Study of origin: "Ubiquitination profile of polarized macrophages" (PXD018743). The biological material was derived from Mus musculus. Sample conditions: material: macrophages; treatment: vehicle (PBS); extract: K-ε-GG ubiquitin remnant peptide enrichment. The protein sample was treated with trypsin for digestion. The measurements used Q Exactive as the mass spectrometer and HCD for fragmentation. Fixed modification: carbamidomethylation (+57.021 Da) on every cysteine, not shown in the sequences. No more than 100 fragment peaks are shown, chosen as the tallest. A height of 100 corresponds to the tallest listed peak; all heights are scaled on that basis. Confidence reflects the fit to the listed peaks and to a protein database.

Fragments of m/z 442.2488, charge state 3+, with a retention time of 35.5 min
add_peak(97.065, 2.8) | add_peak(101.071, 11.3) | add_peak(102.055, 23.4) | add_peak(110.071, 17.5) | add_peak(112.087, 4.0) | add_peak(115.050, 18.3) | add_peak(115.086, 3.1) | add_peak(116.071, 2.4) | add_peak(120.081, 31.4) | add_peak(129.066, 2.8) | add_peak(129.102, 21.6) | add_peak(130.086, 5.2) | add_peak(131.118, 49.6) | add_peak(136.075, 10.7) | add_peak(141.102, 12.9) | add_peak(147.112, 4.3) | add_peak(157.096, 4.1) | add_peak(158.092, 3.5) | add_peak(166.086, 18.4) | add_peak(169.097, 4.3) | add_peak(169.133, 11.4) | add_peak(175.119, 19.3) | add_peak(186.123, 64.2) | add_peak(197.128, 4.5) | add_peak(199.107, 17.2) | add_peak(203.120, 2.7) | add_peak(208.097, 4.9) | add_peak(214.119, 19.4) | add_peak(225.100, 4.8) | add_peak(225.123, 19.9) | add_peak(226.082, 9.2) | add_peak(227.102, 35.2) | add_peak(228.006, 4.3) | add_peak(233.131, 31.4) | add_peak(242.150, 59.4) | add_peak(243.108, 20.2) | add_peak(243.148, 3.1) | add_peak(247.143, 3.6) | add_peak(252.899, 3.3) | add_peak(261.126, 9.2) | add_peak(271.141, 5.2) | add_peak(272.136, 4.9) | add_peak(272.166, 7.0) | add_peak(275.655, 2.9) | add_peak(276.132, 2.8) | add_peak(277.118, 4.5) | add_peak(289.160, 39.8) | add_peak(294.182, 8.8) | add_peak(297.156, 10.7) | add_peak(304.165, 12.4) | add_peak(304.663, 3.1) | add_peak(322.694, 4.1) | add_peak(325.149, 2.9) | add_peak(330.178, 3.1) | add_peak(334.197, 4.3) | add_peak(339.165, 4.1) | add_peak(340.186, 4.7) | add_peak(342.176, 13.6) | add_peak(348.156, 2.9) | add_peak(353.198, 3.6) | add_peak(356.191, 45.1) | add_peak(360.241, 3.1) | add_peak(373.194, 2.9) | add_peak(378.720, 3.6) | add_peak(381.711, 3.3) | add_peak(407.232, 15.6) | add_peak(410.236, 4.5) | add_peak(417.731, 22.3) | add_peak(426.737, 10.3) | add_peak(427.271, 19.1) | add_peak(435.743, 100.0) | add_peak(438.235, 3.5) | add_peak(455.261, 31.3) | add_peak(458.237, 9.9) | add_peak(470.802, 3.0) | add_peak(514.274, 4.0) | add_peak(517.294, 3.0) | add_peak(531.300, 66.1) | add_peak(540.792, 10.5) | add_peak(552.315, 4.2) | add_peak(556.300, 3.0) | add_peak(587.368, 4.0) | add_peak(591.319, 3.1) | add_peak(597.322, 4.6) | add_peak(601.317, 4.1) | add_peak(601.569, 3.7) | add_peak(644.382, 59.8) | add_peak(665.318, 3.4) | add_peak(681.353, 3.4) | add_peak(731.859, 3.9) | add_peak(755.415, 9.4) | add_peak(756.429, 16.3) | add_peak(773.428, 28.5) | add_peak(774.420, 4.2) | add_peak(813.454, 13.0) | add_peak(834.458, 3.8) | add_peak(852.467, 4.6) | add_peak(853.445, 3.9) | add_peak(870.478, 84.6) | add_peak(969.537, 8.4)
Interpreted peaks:
175.119,y1
289.160,y2
531.300,y3
644.382,y4
322.694,y4++
773.428,y5
870.478,y6
435.743,y6++
969.537,y7
242.150,b2
356.191,b3
455.261,b4
552.315,b5
681.353,b6
158.092,y1-NH3
272.136,y2-NH3
514.274,y3-NH3
755.415,y5-H2O
852.467,y6-H2O
853.445,y6-NH3
426.737,y6-H2O++
597.322,y9-H2O++
225.123,b2-NH3
339.165,b3-NH3
438.235,b4-NH3
169.133,internal-VP-CO
186.123,internal-NV-CO
197.128,internal-VP
199.107,internal-PE-CO
214.119,internal-NV
227.102,internal-PE
243.108,internal-QN
340.186,internal-PEL
342.176,internal-QNV
101.071,Imm-Q
102.055,Imm-E
112.087,Imm-R-NH3
Best candidate: LQNVPELK(gg)NR (firm, 99%)
Elemental formula: C56H97N19O18
Theoretical neutral mass: 1323.7259 Da
Precursor mass error: -1.0 ppm
Matched intensity: 62%
Cleavages seen: 8 of 9
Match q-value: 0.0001
From protein: TBC1 domain family member 17 (Tbc1d17, Q8BYH7)
Position in protein: 296-305
Residues whose order the peaks leave open: L1-Q2